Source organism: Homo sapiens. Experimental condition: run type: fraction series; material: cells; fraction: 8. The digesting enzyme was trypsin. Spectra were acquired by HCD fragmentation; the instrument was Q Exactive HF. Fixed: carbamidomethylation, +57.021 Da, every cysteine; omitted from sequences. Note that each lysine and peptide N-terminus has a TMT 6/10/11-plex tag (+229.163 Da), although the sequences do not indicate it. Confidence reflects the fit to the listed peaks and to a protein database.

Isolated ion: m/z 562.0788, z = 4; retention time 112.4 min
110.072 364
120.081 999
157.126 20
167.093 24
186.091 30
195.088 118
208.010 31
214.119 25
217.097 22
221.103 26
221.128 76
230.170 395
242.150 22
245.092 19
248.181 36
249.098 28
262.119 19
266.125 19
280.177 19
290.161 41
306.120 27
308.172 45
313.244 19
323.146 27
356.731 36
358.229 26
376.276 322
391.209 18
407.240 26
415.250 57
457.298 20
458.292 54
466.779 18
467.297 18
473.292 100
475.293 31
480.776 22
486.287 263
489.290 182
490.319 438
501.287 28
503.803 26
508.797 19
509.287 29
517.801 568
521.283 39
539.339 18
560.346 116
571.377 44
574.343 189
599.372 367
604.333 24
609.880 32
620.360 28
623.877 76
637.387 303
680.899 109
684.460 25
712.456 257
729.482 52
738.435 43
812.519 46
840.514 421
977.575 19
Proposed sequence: GAGALLQHGLVNFTFNK, near certain, 99%
Modified residues: only the fixed ones; Molecular formula: C98[13C]8H167N25[15N]2O26; Mass error: +3.4 ppm; Share of listed intensity explained: 88%; Bond coverage: 15 of 16; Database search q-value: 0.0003; Precursor neutral mass: 2244.286 Da; Residues the ladder does not order: G1-A2
Peak annotations:
- y1+, 376.276
- y2+, 490.319
- y3+, 637.387
- y4+, 738.435
- b2+, 358.229
- b3+, 415.250
- b4+, 486.287
- b5+, 599.372
- b6+, 712.456
- b7+, 840.514
- b8+, 977.575
- b8++, 489.290
- b9++, 517.801
- b10++, 574.343
- b11++, 623.877
- b12++, 680.899
- y2-NH3+, 473.292
- y3-NH3+, 620.360
- b8-NH3++, 480.776
- b9-H2O++, 508.797
- b9-NH3++, 509.287
- a4+, 458.292
- a5+, 571.377
- a6+, 684.460
- a7+, 812.519
- internal HG-CO, 167.093
- internal HG, 195.088
- internal VN, 214.119
- internal LQ, 242.150
- internal NF, 262.119
- internal QH, 266.125
- internal HGL, 308.172
- internal QHG, 323.146
- internal HGLV, 407.240
- immonium H, 110.072
- immonium F, 120.081
- tag ion, 230.170